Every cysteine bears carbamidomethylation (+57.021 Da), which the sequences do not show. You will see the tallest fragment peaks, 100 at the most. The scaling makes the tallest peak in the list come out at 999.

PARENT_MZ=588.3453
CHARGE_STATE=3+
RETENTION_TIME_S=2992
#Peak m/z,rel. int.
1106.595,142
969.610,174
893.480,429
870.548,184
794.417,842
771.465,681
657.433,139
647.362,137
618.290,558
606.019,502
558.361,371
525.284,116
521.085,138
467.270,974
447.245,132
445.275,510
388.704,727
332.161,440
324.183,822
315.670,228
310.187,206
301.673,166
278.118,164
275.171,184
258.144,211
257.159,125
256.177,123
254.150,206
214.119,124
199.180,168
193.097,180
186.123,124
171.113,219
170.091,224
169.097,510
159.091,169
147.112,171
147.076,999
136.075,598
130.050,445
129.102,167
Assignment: RVPNPTEVVNVLGIQK - very high, 99%
Modifications: none
Theoretical neutral mass: 1762.0101 Da
Precursor error: +2.2 ppm
Share of listed intensity explained: 56%
Cleavages seen: 10 of 15
Taxon: Caulobacter vibrioides
Observed mass: 1762.014 Da
Stretches of unproven order: R1-V2, P3-N4, P5-E7, G13-I14
Peak identities: 129.102 is y1-H2O, 147.112 is y1, 171.113 is int LG, 186.123 is int VN-CO, 214.119 is int VN, 256.177 is b2, 257.159 is y2-H2O, 258.144 is y2-NH3, 275.171 is y2, 324.183 is b6-H2O++, 388.704 is b7-H2O++, 445.275 is y4, 447.245 is b8++, 467.270 is b4, 558.361 is y5, 647.362 is b6-H2O, 657.433 is y6, 771.465 is y7, 794.417 is b7, 870.548 is y8, 893.480 is b8, 969.610 is y9, 1106.595 is b10

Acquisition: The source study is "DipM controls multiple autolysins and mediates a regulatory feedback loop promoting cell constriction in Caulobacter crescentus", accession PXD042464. The sample was prepared from Caulobacter vibrioides. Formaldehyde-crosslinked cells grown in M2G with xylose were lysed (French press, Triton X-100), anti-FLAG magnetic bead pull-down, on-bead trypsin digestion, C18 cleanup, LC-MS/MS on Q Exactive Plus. Recorded for this sample: strain: NA1000 derivative; material: cells; extract: anti-FLAG co-immunoprecipitation after formaldehyde crosslinking. Digested with trypsin. Mass spectrometer: Q Exactive Plus. Fragmentation method: HCD.